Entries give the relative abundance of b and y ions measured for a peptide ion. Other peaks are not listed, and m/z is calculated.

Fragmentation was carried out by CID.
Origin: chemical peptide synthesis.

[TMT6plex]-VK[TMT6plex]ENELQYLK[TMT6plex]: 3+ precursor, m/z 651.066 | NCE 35
329.239 70 b1
343.752 60 b2 2+
376.276 480 y1
408.273 280 b3 2+
465.295 170 b4 2+
489.360 519 y2
529.816 999 b5 2+
586.358 649 b6 2+
650.387 30 b7 2+
652.423 160 y3
686.497 20 b2
731.919 440 b8 2+
780.482 430 y4
788.461 300 b9 2+
811.980 250 y9 2+
815.539 30 b3
893.566 230 y5
929.582 30 b4
1022.608 40 y6
1058.625 70 b5
1136.651 60 y7
1171.709 80 b6
1265.694 20 y8
1299.767 30 b7
1462.831 10 b8

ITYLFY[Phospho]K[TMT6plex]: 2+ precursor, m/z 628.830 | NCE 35
215.139 10 b2
376.276 290 y1
378.202 180 b3
440.233 240 y4 2+
491.286 230 b4
521.764 889 y5 2+
572.288 120 y6 2+
619.305 609 y2
638.355 50 b5
766.374 999 y3
879.458 330 y4
881.384 200 b6
1042.521 60 y5

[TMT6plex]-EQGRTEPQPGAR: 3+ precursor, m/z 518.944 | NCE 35
175.119 120 y1
313.174 40 y6 2+
350.701 200 b4 2+
359.213 160 b1
400.230 280 y4
401.224 160 b5 2+
465.746 999 b6 2+
487.271 759 b2
506.270 200 y9 2+
534.781 40 y10 2+
544.293 80 b3
578.301 400 b8 2+
598.810 280 y11 2+
625.342 919 y6
626.828 240 b9 2+
655.339 320 b10 2+
690.857 240 b11 2+
700.394 480 b4
754.384 80 y7
855.432 80 y8

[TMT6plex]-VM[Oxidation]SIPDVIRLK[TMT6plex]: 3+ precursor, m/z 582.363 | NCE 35
376.276 40 y1
429.310 999 y5 2+
489.360 40 y2
628.865 40 b9 2+
676.390 80 b4
708.926 40 y10 2+
888.470 240 b6

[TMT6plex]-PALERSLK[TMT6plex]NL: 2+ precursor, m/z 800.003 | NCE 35
398.260 51 b2
442.264 77 b6 2+
480.314 51 y6 2+
511.344 51 b3
603.403 77 y3
640.387 179 b4
677.435 333 b8 2+
716.487 51 y4
734.456 999 b9 2+
803.519 26 y5
959.620 154 y6
996.604 51 b7
1088.662 26 y7

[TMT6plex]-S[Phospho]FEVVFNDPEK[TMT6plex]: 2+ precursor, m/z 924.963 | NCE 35
376.276 120 y1
397.169 30 b1
602.371 999 y3
673.280 50 b3
717.398 40 y4
772.348 120 b4
831.441 240 y5
871.416 150 b5
978.509 150 y6
1018.485 40 b6
1077.578 120 y7
1132.528 60 b7
1176.646 70 y8
1247.555 509 b8
1305.689 20 y9
1452.757 40 y10
1473.650 20 b10

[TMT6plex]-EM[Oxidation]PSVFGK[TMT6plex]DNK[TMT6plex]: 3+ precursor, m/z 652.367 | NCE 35
359.213 333 b1
490.319 999 y2
603.301 333 b3
633.385 666 y7 2+
725.427 999 y9 2+
733.392 999 b9 2+

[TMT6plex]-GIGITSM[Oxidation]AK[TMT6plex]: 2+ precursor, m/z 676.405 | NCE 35
287.192 418 b1
376.276 941 y1
400.276 732 b2
447.313 511 y2
448.260 290 y6 2+
457.297 476 b3
533.312 23 y8 2+
570.381 999 b4
594.348 128 y3
681.380 12 y4
758.461 279 b6
782.428 767 y5
895.512 105 y6
905.496 244 b7
952.534 639 y7
976.534 244 b8
1065.618 81 y8

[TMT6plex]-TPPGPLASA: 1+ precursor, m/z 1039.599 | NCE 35
515.282 20 y6
582.345 20 b4
612.335 40 y7
709.388 999 y8
792.482 30 b6
863.519 60 b7
950.551 50 b8

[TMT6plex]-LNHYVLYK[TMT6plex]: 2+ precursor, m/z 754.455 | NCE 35
343.254 260 b1
376.276 779 y1
379.213 20 b4 2+
428.748 30 b5 2+
457.297 450 b2
457.781 80 y5 2+
485.290 20 b6 2+
526.311 30 y6 2+
539.339 999 y2
566.821 350 b7 2+
583.332 80 y7 2+
594.356 749 b3
652.423 959 y3
757.419 230 b4
856.488 689 b5
914.555 799 y5
969.572 529 b6
1051.614 470 y6
1132.635 470 b7
1165.657 539 y7

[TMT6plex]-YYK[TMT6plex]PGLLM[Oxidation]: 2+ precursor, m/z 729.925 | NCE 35
279.137 10 y2
393.234 70 b1
534.318 30 b5 2+
546.296 170 y5
556.297 50 b2
590.860 390 b6 2+
647.402 999 b7 2+
903.553 40 y6
913.555 220 b3
1066.617 50 y7
1067.629 40 b5
1180.713 30 b6
1293.797 40 b7

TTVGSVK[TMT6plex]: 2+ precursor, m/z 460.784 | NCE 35
203.103 130 b2
302.171 120 b3
310.202 20 y4 2+
359.193 120 b4
359.737 879 y5 2+
376.276 999 y1
410.260 120 y6 2+
446.225 220 b5
475.344 430 y2
545.293 250 b6
562.376 190 y3
619.398 669 y4
718.466 220 y5

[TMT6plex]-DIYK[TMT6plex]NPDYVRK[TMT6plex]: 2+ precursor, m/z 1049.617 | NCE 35
345.197 30 b1
376.276 80 y1
458.281 20 b2
532.377 20 y2
560.819 10 y7 2+
621.345 30 b3
631.445 20 y3
734.398 30 b8 2+
739.448 40 y8 2+
794.509 559 y4
820.980 60 y9 2+
861.983 110 b10 2+
877.522 999 y10 2+
909.536 20 y5
978.602 90 b4
1006.588 190 y6
1092.645 160 b5
1120.631 130 y7
1189.698 20 b6
1304.725 490 b7
1467.788 20 b8
1477.889 30 y8
1640.952 40 y9
1722.958 20 b10
1754.036 30 y10